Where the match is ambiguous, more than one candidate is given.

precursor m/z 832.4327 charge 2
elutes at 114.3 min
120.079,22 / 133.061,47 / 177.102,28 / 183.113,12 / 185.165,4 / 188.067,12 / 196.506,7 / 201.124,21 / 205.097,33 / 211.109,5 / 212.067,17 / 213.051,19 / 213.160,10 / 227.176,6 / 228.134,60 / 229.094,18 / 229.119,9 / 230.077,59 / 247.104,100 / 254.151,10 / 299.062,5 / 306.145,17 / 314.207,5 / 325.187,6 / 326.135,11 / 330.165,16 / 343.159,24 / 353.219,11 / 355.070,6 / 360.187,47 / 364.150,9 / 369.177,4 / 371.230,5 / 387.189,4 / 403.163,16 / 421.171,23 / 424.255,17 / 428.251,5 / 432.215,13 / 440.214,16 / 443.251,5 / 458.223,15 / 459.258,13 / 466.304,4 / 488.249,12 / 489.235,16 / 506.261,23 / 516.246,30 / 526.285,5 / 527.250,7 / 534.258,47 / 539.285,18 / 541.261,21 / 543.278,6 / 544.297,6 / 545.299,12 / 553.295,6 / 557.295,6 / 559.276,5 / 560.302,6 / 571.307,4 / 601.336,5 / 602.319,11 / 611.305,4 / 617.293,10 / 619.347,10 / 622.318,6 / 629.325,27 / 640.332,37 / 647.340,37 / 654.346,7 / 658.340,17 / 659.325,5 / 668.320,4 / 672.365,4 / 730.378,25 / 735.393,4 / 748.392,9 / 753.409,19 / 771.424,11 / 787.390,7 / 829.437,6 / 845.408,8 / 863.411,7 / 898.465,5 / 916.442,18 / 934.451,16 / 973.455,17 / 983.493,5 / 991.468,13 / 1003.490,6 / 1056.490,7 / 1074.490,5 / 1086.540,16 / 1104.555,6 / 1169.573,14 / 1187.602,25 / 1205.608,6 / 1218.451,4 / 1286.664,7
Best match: GFTDLLTDAGLTVLNN - 0.99
Share of listed intensity explained: 66% | Bonds covered: 14 of 15 | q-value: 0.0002 | Stretches of unproven order: G1-F2
Marked peaks: y_2 at 247.10 | internal LN at 228.13 | y_2-NH3 at 230.08 | y_1 at 133.06 | b_5 at 534.26 | y_3 at 360.19 | b_6 at 647.34 | b_2 at 205.10 | b_5-H2O at 516.25 | a_2 at 177.10 | b_6-H2O at 629.33 | b_7-H2O at 730.38 | b_12-H2O at 1187.60 | y_3-NH3 at 343.16 | b_4 at 421.17 | a_5 at 506.26 | F immonium at 120.08 | internal TV at 201.12 | b_9-H2O at 916.44 | y_2-H2O at 229.09 | b_3 at 306.15 | b_10-H2O at 973.46 | b_11-H2O at 1086.54 | internal TDL at 330.17 | b_9 at 934.45 | b_4-H2O at 403.16 | y_4 at 459.26 | b_10 at 991.47 | internal TV-H2O at 183.11 | a_6 at 619.35 | internal VL at 213.16 | internal FTD at 364.15 | b_7 at 748.39 | internal DL at 229.12 | b_8-H2O at 845.41 | b_13-H2O at 1286.66 | b_8 at 863.41 | b_12 at 1205.61 | y_5 at 560.30 | b_11 at 1104.56 | y_5-NH3 at 543.28 | internal LL at 227.18 | internal TDLL at 443.25 | y_9-H2O at 898.47 | internal TVLN at 428.25 | internal LTV at 314.21 | internal GLTV at 371.23 | internal VL-CO at 185.17

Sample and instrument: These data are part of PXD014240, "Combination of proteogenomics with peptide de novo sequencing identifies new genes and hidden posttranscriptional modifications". Source species: Sordaria macrospora. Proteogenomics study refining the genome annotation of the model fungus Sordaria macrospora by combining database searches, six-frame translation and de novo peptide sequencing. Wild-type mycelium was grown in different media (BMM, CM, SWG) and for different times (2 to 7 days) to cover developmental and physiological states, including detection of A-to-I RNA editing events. The sample: strain: R19027 (wild type); genotype: wild type; genome: PRJNA391581; material: mycelium; time: 7 days; medium: BMM liquid medium; method: trypsin digestion, pH 8. Digestion protease: trypsin.